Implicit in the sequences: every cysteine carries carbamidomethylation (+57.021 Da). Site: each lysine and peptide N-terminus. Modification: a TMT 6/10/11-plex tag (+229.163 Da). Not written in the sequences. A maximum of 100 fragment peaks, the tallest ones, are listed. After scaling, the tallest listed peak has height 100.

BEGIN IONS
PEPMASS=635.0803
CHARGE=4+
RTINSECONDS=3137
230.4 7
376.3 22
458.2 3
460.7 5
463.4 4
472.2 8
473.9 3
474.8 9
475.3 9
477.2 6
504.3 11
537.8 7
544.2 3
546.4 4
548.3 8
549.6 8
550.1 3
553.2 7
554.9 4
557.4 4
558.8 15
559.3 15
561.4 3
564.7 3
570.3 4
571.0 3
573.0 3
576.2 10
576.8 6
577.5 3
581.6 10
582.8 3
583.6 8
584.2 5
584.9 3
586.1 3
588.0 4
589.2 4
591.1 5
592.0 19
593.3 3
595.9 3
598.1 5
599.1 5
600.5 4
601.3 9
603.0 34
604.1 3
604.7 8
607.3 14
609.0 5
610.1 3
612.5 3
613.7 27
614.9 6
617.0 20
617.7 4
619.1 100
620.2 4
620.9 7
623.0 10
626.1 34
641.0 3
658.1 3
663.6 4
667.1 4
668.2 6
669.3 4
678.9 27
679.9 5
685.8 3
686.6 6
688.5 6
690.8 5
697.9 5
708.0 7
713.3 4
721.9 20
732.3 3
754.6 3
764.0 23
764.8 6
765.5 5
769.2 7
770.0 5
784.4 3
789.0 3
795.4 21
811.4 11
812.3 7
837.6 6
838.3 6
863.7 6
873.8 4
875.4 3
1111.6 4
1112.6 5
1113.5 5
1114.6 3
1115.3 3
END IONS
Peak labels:
y1: 376.3
y2: 475.3
y11(2+): 721.9
y12(2+): 795.4
b4: 601.3
b6: 811.4
b7(2+): 474.8
b8(2+): 548.3
b10(2+): 619.1
b15(3+): 592.0
b6 M+1: 812.3
Top candidate: NGLSPLHM[Oxidation]AAQGDHVECVK [very high, 99%]
Mods: oxidation on M8; Formula: C102[13C]8H179N29[15N]2O33S2; Monoisotopic mass: 2536.2932 Da; Mass error: -0.4 ppm; Bonds covered: 8 of 18; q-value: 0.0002; Protein match: Ankyrin-2 (Ank2, Q8C8R3); Location: 331-349; Taxon: Mus musculus; Precursor neutral mass: 2536.292 Da; Order not fixed by the main ion series: N1-S4, P5-L6, Q11-V15, E16-C17

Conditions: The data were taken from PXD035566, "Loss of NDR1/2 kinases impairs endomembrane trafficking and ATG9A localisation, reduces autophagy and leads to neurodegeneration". Sample: Mus musculus. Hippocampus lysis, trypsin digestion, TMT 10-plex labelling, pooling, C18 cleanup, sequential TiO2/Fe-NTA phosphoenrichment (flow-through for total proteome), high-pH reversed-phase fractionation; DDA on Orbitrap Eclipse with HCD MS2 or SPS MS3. Recorded for this sample: strain: C57BL/6J background; material: hippocampus; time: postnatal day 20; extract: total proteome (phospho-enrichment flow-through), high-pH reversed-phase fraction; tmt mix: 5 control and 5 Ndr1/2 double knockout hippocampi; fraction: high-pH fraction 4. Enzyme used for proteolysis: trypsin. The spectra come from Orbitrap Eclipse, and fragmentation was by CID. Fragment masses are of low resolution, good to about 0.5 m/z.